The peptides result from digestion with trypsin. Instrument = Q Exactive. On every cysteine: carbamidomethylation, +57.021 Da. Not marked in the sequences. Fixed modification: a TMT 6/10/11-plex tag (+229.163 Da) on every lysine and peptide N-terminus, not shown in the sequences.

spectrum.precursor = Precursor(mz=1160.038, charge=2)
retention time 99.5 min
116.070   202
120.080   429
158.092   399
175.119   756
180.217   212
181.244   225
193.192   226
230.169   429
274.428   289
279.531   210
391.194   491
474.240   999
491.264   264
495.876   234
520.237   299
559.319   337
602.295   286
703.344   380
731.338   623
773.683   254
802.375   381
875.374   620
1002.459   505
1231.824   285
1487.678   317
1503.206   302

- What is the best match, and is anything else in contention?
  EDQEAAELLSEPEEESER
Match probability: 99%
Also possible: n/a

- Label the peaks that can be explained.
  175.12: y1+ +R
391.19: y3+ +SE
520.24: y4+ +E
875.37: y7+ +PEE
474.24: b2+ +ED
602.30: b3+ +Q
731.34: b4+ +E
802.38: b5+ +A
1002.46: b7+ +AE
158.09: y1-NH3+
703.34: a4+
230.17: cleaved tag